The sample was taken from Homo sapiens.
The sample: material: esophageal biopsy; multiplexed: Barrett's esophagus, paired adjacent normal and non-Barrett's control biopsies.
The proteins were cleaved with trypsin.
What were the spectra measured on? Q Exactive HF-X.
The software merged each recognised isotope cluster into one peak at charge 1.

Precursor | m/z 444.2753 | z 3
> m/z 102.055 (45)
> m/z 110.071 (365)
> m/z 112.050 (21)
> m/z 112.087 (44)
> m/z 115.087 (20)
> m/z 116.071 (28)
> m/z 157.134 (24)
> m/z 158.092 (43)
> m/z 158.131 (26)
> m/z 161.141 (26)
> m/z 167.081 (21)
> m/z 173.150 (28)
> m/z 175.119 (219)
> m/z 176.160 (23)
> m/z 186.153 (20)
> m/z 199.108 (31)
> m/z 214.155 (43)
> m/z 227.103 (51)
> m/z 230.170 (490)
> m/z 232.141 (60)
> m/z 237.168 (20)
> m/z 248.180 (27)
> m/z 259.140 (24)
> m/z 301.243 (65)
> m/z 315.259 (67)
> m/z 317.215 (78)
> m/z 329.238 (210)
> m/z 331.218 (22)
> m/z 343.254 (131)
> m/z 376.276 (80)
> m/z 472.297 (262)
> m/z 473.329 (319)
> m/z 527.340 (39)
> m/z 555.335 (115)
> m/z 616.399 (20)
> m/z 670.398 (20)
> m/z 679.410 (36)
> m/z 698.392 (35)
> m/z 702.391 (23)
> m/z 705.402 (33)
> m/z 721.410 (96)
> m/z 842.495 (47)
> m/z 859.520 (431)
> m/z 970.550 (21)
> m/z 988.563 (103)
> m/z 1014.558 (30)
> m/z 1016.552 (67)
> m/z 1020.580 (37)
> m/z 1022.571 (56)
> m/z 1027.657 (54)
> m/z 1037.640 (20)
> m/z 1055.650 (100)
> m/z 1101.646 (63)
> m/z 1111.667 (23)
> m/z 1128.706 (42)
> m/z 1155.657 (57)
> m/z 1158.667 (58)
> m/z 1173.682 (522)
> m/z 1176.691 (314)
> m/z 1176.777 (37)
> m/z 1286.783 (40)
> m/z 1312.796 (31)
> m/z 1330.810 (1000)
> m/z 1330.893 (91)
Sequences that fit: {"(tmt)-IEPEK(tmt)TR": 0.99}
Formula: C53[13C]8H105N13[15N]2O17 | Explained intensity: 49% | Protein match: Periplakin (PPL, O60437) | Location: 559-565 | Residues whose order the peaks leave open: P3-E4
Marked peaks: 175.119 = y1+, 317.215 = y3++, 859.520 = y5+, 988.563 = y6+, 343.254 = b1+, 472.297 = b2+, 698.392 = b4+, 1055.650 = b5+, 158.092 = y1-NH3+, 259.140 = y2-NH3+, 616.399 = y3-NH3+, 842.495 = y5-NH3+, 970.550 = y6-H2O+, 1037.640 = b5-H2O+, 315.259 = a1+, 670.398 = a4+, 1027.657 = a5+, 1330.810 = prec+, 102.055 = E immonium, 112.087 = R-NH3 immonium, 230.170 = cleaved tag